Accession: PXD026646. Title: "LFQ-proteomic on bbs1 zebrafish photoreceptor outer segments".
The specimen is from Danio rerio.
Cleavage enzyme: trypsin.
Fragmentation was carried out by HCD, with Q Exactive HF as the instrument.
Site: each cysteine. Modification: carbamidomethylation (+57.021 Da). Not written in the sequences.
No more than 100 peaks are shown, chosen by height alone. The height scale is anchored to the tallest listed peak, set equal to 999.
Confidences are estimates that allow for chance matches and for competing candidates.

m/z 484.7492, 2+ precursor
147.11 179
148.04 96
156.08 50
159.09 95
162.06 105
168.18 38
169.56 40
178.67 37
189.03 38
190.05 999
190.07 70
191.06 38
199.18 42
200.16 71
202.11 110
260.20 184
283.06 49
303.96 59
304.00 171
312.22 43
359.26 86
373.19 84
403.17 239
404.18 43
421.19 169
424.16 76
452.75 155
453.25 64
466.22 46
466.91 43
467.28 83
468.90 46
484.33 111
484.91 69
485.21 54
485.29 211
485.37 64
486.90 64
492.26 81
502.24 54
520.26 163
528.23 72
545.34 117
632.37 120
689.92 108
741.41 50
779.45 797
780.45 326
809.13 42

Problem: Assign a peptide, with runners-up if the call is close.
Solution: [Acetyl]-M[Oxidation]FSWVIK (prob. 0.99)

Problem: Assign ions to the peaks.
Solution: b1 at 190.05 | y6 at 779.45 | y6+i at 780.45 | FSW-18 internal at 403.17 | y2 at 260.20 | y1 at 147.11 | FSW internal at 421.19 | FSWV internal at 520.26 | precursor-64(2+) at 452.75 | y5 at 632.37 | y4 at 545.34 | a1 at 162.06 | imm(W) at 159.09 | y3 at 359.26 | SWV internal at 373.19 | b3 at 424.16 | precursor-64(2+)+i at 453.25 | FSW-18 internal+i at 404.18 | b1+i at 191.06

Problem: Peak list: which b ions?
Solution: b1 and b3.

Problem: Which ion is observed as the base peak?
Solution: m/z 190.05 = b1; the first residue (M), charge 1+.

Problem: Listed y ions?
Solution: y1, y2, y3, y4, y5 and y6.